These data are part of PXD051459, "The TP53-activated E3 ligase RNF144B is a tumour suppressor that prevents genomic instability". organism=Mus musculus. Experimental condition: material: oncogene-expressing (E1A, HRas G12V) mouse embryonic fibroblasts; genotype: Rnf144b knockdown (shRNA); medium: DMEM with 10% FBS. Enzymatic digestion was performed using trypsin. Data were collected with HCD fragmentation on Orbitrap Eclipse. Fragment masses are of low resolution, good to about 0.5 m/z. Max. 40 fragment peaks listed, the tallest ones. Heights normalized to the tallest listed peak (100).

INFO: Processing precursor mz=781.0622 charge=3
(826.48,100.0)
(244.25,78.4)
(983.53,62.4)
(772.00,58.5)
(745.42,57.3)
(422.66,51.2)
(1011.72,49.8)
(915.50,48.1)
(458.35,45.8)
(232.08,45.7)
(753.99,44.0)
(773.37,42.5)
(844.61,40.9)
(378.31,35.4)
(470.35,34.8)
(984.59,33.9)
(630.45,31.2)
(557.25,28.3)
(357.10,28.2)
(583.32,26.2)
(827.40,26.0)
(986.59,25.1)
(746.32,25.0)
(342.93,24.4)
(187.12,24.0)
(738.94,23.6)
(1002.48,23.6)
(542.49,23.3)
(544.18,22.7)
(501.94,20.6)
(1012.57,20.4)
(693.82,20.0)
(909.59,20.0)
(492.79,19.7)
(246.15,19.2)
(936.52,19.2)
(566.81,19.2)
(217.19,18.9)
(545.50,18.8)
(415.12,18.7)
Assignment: RMQQASAAASEAQGQPVC[Carbamidomethyl]LLPK
How sure: 0.99
Matched intensity: 45%
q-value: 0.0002
Source protein: Arginyl-tRNA--protein transferase 1 (Ate1, Q9Z2A5)
Position in protein: 222-243
Precursor neutral mass: 2340.165 Da
Order taken from the database: R1-Q4, A5-A7, E11-Q13, G14-Q15, P16-V17, P21-K22
Peak annotations: 244.25 y2 | 422.66 b8++ | 458.35 b9++ | 470.35 y4 | 501.94 b10++ | 544.18 b4 | 557.25 b11-H2O++ | 630.45 y5 | 773.37 b7 | 826.48 y7 | 915.50 b9 | 936.52 b18++ | 1002.48 b10 | 1011.72 y9 | 1012.57 y9 13C